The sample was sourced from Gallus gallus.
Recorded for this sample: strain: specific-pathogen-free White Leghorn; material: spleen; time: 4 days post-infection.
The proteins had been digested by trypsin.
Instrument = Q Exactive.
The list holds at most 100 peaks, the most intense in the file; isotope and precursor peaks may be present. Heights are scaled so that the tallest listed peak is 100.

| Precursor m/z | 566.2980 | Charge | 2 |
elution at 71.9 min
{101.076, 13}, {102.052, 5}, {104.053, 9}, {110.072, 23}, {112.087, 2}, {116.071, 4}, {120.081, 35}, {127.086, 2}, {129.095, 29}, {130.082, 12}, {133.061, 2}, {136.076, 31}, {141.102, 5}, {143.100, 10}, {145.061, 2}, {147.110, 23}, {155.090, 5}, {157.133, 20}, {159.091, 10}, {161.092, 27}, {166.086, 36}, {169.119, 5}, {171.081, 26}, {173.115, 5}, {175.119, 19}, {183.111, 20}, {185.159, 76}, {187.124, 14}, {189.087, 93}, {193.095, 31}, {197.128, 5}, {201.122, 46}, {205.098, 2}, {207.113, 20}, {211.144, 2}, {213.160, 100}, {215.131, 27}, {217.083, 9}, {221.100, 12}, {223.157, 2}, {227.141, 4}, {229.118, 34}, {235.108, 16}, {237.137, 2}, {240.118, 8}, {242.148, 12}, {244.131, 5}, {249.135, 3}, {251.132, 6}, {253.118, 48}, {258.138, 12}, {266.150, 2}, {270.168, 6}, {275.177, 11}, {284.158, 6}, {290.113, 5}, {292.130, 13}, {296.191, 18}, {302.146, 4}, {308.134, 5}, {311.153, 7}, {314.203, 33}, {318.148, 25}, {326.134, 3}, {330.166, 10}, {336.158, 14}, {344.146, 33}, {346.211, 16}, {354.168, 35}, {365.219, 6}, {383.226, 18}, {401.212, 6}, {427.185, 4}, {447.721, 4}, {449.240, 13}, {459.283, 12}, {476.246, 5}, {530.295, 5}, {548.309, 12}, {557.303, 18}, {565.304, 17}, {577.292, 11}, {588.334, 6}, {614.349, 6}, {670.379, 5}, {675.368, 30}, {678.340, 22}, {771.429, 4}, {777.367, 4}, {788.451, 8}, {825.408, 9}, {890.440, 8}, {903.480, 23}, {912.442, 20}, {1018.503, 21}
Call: LDDLSELAQK [0.99]
PTMs: none | Calculated monoisotopic mass: 1130.5819 Da | Error: -0.4 ppm | Intensity explained: 16% | Backbone bonds with an ion: 7 of 9 | Source protein: Nuclear RNA export factor 1 (NXF1, A0A8V0X1Y3) | Species: Gallus gallus | Precursor neutral mass: 1130.581 Da | Order not fixed by the main ion series: E6-L7, A8-Q9
Ion assignments: 201.122 is a2, 229.118 is b2, 344.146 is b3, 675.368 is y6, 903.480 is y8, 147.110 is y1, 1018.503 is y9, 346.211 is y3, 788.451 is y7, 588.334 is y5, 771.429 is y7-17, 326.134 is b3-18